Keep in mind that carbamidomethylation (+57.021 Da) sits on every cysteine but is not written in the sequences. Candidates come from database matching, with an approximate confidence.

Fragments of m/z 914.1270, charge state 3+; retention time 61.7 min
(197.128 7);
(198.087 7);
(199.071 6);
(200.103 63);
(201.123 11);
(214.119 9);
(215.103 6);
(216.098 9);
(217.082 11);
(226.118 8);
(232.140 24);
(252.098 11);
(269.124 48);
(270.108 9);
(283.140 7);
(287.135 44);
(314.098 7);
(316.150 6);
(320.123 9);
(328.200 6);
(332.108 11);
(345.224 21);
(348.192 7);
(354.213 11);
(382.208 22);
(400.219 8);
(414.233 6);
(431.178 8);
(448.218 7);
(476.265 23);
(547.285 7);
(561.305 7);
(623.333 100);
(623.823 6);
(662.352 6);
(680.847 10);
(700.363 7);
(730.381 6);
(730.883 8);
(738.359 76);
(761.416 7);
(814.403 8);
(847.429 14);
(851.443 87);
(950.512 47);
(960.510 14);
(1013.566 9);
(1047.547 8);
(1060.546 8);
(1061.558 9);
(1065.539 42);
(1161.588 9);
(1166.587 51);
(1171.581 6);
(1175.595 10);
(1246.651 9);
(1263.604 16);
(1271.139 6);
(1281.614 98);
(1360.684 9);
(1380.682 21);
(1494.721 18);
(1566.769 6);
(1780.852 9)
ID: AQSLFGDKLTNANVDTDVIDFMLGR (secure, 99%)
Chemical formula: C119H190N32O40S
Intensity explained: 89%
Backbone bonds with an ion: 20 of 24
Protein match: Glycine--tRNA ligase beta subunit (glyS, B6EGT3)
Position in protein: 505-529
Protein's organism: Aliivibrio salmonicida
Measured neutral mass: 2739.359 Da
Peak assignments:
198.087 internal QS-H2O
199.071 internal DT-H2O
200.103 b2+
201.123 internal SL
214.119 internal NV
215.103 internal VD
216.098 internal QS
217.082 internal DT
232.140 y2+
269.124 b3-H2O+
270.108 b3-NH3+
287.135 b3+
314.098 internal DTD-H2O
316.150 internal VDT
320.123 internal FGD
328.200 y3-NH3+
332.108 internal DTD
345.224 y3+
348.192 internal SLF
382.208 b4-H2O+
400.219 b4+
414.233 internal GDKL
431.178 internal VDTD
448.218 internal FGDK
476.265 y4+
547.285 b5+
623.333 y5+
623.823 b12++
680.847 b13++
730.381 b14++
730.883 b14++ 13C
738.359 y6+
847.429 b8+
851.443 y7+
950.512 y8+
960.510 b9+
1061.558 b10+
1065.539 y9+
1166.587 y10+
1175.595 b11+
1246.651 b12+
1263.604 y11-H2O+
1271.139 y23++
1281.614 y11+
1360.684 b13+
1380.682 y12+
1494.721 y13+
1780.852 y16+

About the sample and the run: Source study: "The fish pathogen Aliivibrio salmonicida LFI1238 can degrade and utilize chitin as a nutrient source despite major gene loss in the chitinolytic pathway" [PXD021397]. Sample organism: Aliivibrio salmonicida LFI1238. The sample: strain: LFI1238; medium: minimal medium with 1% beta-chitin as sole carbon source; time: mid-exponential phase. The protease used was trypsin. The spectra come from Q Exactive, and fragmentation was by HCD.